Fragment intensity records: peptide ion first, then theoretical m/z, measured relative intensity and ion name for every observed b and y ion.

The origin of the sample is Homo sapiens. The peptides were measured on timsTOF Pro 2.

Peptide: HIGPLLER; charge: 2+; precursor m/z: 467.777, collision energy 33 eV
251.150 28 b2
304.162 43 y2
417.246 20 y3
518.309 5 b5
530.330 30 y4
627.382 36 y5
684.404 100 y6
797.488 11 y7

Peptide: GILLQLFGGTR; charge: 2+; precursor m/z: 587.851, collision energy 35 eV
276.167 10 y2
284.197 37 b3
333.188 9 y3
390.210 45 y4
397.281 13 b4
525.340 6 b5
537.278 54 y5
638.424 5 b6
650.362 59 y6
778.421 100 y7
891.505 42 y8
1000.583 3 b10
1004.589 34 y9

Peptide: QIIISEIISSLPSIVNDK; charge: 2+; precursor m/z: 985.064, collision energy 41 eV
242.150 28 b2
355.234 45 b3
376.183 16 y3
468.318 76 b4
475.251 30 y4
555.350 18 b5
588.335 12 y5
675.367 40 y6
684.393 58 b6
772.420 100 y7
797.477 9 b7
885.504 21 y8
910.561 43 b8
972.536 38 y9
997.593 19 b9
1059.568 47 y10
1084.625 16 b10
1172.652 15 y11
1197.709 4 b11
1285.736 16 y12
1414.779 20 y13
1494.878 17 b14
1501.811 16 y14

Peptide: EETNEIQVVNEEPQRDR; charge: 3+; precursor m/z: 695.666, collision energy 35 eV
603.226 43 b5
621.315 59 y10^2
671.358 98 y5
685.345 82 y11^2
741.887 100 y12^2
806.408 77 y13^2

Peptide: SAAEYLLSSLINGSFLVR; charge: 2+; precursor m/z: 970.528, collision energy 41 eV
274.187 48 y2
359.156 69 b4
522.219 23 b5
534.340 41 y4
635.304 11 b6
678.393 69 y6
748.388 100 b7
792.436 60 y7
835.420 27 b8
905.520 70 y8
1018.604 53 y9
1105.636 84 y10
1148.620 23 b11
1192.668 45 y11
1305.753 67 y12

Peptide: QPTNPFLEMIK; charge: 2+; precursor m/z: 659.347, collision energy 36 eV
260.197 95 y2
520.280 100 y4
633.364 34 y5
780.432 58 y6
877.485 58 y7
927.457 11 b8
1092.576 20 y9

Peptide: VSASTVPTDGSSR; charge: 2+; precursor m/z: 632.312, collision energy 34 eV
258.145 52 b3
406.204 30 y4
446.225 36 b5
521.231 51 y5
545.293 34 b6
622.279 40 y6
719.332 100 y7
818.400 37 y8
919.448 12 y9
1006.480 43 y10
1077.517 49 y11